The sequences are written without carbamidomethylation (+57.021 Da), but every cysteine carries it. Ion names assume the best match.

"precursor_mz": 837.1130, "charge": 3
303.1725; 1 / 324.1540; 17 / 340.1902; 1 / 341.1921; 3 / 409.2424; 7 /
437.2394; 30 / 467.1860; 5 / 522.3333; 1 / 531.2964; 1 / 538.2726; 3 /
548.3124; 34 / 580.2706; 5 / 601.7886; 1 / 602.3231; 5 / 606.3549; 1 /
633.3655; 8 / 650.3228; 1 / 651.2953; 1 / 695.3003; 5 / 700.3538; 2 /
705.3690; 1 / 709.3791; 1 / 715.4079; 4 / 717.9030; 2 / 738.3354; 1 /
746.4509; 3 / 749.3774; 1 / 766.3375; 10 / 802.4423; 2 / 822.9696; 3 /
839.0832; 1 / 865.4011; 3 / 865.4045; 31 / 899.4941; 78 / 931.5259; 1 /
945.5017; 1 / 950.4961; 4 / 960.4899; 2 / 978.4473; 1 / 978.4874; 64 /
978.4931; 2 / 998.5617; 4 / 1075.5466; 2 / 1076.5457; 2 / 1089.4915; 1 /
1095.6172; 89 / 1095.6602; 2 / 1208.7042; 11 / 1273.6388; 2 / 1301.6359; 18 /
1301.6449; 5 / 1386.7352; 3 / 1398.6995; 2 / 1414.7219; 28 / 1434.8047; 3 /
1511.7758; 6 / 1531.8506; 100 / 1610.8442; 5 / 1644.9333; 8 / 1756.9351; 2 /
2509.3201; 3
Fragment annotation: 324.15 int. PPE, 437.24 int. LPPE, 467.19 b4, 538.27 b10++, 548.31 y10++, 580.27 b5, 602.32 y5, 633.37 int. PPEIPV, 695.30 b6, 715.41 y6, 717.90 y13++, 766.34 b7, 802.44 y7, 822.97 y15++, 865.40 b8, 899.49 y8, 945.50 b18-H2O++, 950.50 a9, 960.49 b9-H2O, 978.49 b9, 998.56 y9, 1075.55 b10, 1076.55 b10 isotope, 1095.62 y10, 1208.70 y11, 1273.64 a12, 1301.64 b12, 1386.74 a13, 1414.72 b13, 1434.80 y13, 1511.78 b14, 1531.85 y14, 1610.84 b15, 1644.93 y15, 2509.32 parent
First choice: DDHVLDAVLPPEIPVPSIAEVQR
Assignment confidence: very high
Modifications: none
Chemical formula: C112H181N29O36
Monoisotopic mass: 2508.3224 Da
Cleavages seen: 14 of 22
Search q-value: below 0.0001
Organism: Caulobacter vibrioides
Precursor neutral mass: 2508.317 Da

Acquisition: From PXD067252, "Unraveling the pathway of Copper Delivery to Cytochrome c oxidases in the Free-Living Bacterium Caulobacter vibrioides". Taxonomy: Caulobacter vibrioides NA1000. Sample details: strain: NA1000; material: whole cells. Proteolysis: trypsin. Acquisition was done on timsTOF Pro.